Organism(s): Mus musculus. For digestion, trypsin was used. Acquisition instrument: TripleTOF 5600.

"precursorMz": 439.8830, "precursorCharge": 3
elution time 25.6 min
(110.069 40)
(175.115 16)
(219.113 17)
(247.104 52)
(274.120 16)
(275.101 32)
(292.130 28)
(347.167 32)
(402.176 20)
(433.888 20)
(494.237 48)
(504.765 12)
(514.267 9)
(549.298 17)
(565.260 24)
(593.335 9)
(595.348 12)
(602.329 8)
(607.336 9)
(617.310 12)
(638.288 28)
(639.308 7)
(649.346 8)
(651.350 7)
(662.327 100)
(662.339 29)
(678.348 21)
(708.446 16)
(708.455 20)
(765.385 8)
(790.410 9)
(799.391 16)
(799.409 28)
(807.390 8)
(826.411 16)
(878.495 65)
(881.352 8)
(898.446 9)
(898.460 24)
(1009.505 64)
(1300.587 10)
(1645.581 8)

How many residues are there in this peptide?
The peptide is 11 residues long.

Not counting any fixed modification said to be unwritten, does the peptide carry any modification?
None.

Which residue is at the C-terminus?
It is arginine (R).

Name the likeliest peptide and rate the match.
1) QYQVHPAFGDR | 99%

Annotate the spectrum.
110.069 immonium H
219.113 int(AF)
274.120 b2-H2O
275.101 b2-NH3
292.130 b2
347.167 y3
402.176 b3-H2O
494.237 y4
662.327 y6
799.391 y7
898.446 y8

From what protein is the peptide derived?
Proline dehydrogenase 1, mitochondrial (Prodh, Q9WU79), residues 179 to 189.

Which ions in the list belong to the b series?
b2.